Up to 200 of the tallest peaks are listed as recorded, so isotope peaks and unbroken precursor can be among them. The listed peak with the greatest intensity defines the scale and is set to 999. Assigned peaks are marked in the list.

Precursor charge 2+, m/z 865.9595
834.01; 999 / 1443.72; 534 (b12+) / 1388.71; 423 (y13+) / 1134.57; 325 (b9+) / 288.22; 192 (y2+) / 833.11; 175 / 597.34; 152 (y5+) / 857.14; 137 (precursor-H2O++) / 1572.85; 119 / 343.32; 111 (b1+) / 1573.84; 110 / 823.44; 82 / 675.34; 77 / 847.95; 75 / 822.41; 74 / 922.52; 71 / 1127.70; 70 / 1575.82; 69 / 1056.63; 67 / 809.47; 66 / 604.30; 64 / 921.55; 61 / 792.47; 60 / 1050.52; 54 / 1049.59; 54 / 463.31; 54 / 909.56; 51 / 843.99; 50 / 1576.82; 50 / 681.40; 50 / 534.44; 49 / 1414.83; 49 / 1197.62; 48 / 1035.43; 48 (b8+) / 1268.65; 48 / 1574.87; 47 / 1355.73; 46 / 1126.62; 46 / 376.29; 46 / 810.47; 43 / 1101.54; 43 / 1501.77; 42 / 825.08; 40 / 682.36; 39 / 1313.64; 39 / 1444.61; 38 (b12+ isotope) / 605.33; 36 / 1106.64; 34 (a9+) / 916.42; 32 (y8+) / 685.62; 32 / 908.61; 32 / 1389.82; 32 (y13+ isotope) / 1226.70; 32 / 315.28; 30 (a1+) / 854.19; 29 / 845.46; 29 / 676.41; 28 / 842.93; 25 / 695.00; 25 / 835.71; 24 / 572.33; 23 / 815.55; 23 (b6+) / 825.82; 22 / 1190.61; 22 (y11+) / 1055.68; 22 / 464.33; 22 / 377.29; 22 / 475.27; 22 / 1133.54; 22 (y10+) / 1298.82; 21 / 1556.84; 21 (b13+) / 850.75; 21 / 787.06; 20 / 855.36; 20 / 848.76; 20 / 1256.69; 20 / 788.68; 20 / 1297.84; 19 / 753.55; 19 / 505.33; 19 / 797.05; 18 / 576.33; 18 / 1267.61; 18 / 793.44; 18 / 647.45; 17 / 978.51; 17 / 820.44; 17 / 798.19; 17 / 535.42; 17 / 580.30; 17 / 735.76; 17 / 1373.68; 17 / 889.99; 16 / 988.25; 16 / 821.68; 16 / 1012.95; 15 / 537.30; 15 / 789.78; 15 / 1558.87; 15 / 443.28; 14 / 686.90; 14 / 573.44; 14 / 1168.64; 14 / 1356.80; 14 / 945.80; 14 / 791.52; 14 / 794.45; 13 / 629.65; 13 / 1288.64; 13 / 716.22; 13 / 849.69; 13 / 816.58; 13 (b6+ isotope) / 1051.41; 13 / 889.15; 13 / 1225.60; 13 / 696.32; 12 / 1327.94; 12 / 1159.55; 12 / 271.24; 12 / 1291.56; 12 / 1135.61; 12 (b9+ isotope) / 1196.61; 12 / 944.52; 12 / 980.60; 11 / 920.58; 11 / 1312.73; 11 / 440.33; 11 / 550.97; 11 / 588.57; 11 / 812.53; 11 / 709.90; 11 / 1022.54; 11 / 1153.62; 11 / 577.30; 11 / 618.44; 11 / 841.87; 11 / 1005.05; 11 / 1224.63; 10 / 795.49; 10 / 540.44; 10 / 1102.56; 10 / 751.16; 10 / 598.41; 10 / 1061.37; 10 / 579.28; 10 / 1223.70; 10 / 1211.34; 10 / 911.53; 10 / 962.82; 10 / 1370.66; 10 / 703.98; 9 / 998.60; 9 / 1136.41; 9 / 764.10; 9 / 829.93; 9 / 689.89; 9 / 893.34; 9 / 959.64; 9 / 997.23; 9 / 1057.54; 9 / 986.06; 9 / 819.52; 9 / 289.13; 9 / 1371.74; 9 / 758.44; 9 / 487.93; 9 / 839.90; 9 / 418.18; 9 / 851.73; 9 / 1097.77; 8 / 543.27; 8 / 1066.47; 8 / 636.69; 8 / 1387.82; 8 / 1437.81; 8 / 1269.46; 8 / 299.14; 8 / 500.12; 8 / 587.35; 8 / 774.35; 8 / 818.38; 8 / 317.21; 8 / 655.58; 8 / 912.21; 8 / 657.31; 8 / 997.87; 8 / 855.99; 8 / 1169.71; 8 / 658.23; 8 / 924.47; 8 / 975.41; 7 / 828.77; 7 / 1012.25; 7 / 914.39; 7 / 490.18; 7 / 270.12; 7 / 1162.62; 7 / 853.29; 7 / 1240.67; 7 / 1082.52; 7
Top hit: (+229.16)-LPTGGC(+57.02)YGVPPDLR
Match probability: 99%
Competing matches: none
Theoretical neutral mass: 1729.9024 Da
Explained intensity: 30%
Bond coverage: 8 of 13
Neutral mass: 1729.904 Da
Residues the ladder does not order: P2-T3, G5-C6, Y7-G8, P10-D12

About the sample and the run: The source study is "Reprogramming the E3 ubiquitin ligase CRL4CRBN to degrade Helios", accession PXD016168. The sample analysed here came from Homo sapiens. Conditions of this sample: run type: fraction series; strain: Jurkat; material: cells; health: T-cell acute lymphoblastic leukemia cell line; time: 4 hours; tmt channels: vehicle (DMSO) x3, ALV1 1 µM, ALV2 1 µM; fraction: 9. Proteins were cut into peptides with trypsin. How were the spectra acquired? On Orbitrap Fusion Lumos, using CID. The fragment scans are low resolution (about ±0.5 m/z).